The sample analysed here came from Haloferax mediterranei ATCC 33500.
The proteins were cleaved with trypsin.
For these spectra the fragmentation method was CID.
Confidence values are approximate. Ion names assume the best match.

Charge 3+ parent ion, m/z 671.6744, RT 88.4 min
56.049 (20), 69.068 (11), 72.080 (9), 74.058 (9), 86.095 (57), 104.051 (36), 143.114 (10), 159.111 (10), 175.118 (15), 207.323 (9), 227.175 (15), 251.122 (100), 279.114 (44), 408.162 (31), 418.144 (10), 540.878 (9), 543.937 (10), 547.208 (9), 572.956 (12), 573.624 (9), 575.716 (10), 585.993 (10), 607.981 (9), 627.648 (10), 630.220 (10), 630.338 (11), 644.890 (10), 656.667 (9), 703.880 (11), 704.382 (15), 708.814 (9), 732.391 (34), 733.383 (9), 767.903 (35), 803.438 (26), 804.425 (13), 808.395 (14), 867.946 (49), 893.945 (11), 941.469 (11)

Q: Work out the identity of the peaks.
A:
y1 +R	175.12
y10(2+)	630.34
y11(2+) +F	703.88
y12(2+) +G	732.39
y13(2+) +A	767.90
y14(2+) +A	803.44
y15(2+) +E	867.95
y16(2+) +F	941.47
b2 +MF	279.11
b3 +E	408.16
a2	251.12
int. IL	227.18
V immonium	72.08
L/I immonium	86.10
M immonium	104.05
y11(2+) isotope	704.38

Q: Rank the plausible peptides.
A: {"MFEAAGFVDIEHHILQR": 0.99}

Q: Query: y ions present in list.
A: y1, y10, y11, y12, y13, y14, y15 and y16.